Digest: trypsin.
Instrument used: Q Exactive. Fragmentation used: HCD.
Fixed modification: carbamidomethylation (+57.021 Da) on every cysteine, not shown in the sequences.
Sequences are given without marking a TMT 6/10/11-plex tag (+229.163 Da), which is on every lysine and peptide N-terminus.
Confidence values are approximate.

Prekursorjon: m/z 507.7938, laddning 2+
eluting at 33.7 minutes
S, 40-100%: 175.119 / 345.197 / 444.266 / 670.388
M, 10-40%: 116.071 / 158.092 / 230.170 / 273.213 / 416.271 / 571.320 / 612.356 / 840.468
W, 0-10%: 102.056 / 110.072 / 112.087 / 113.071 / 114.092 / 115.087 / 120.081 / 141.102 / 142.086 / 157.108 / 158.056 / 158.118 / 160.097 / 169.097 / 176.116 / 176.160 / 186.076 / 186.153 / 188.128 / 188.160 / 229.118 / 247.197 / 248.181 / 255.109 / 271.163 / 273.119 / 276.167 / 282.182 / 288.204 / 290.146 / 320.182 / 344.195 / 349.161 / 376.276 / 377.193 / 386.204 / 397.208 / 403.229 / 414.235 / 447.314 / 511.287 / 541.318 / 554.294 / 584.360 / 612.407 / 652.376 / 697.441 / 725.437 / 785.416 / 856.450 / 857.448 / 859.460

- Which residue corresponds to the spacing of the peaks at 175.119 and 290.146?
  Measured gap 115.027 versus residue mass 115.027: a match to aspartate (D).

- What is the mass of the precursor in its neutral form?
  1013.573 Da; that is (m/z − 1.00728) times 2.

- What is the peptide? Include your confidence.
  DVPALDR - 99%

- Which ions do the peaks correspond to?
  immonium R-NH3 112.09, int. PA-CO 141.10, y1-H2O 157.11, y1-NH3 158.09, int. PA 169.10, y1 175.12, int. LD 229.12, tag ion 230.17, y2-NH3 273.12, int. PAL 282.18, y2 290.15, b1 345.20, y3-NH3 386.20, int. PALD 397.21, y3 403.23, a2 416.27, b2 444.27, b3 541.32, y5-NH3 554.29, y5 571.32, a4 584.36, b4 612.36, y6-H2O 652.38, y6 670.39, a5 697.44, b5 725.44, b6 840.47

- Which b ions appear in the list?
  b1, b2, b3, b4, b5 and b6.

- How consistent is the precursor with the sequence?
  The theoretical value, m/z 507.7927, yields a relative error of +2.2 ppm.

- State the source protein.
  Vacuolar protein sorting-associated protein 52 homolog (Vps52, Q8C754), residues 461 to 467.

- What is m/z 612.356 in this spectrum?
  What appears at m/z 612.356 is b4, namely the first 4 residues (DVPA), charge 1+.